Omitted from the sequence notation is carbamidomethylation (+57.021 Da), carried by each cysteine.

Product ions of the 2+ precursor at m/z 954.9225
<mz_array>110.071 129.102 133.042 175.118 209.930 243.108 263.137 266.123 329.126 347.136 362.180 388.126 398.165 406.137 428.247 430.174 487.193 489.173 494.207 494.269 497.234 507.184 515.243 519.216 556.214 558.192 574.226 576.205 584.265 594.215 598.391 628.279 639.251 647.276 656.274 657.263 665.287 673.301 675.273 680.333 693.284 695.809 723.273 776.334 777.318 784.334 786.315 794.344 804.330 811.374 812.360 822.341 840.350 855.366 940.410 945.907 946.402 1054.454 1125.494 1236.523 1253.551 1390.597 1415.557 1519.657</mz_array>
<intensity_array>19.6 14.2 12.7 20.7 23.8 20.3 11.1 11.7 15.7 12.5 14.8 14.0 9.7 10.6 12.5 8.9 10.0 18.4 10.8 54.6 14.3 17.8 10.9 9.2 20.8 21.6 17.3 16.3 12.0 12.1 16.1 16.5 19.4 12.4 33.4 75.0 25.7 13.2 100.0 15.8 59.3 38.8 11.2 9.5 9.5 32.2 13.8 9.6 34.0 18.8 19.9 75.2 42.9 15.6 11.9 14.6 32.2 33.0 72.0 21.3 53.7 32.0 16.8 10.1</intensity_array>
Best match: AGNFEHQANEMADTAFR (confidence 0.99)
PTMs: none; Matched intensity: 42%; Backbone bonds with an ion: 11 of 16; Precursor neutral mass: 1907.830 Da; Residues the ladder does not order: A1-N3, A12-D13, T14-F16
Peak labels: imm(H) (110.07), y1 (175.12), b3 (243.11), internal HQ (266.12), y4 (494.27), b5 (519.22), a6 (628.28), b6-NH3 (639.25), b6 (656.27), y6 (680.33), y12^2 (695.81), b7 (784.33), y7-NH3 (794.34), y7 (811.37), b8 (855.37), y8 (940.41), precursor-H2O^2 (945.91), precursor-NH3^2 (946.40), y9 (1054.45), y10 (1125.49), y11-NH3 (1236.52), y11 (1253.55), y12 (1390.60), b13 (1415.56), y13 (1519.66)

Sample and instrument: Organism: Actinia fragacea. Sample details: extract: SDT buffer protein extract, trypsin digest. The digest was prepared with trypsin. Acquired on Q Exactive HF.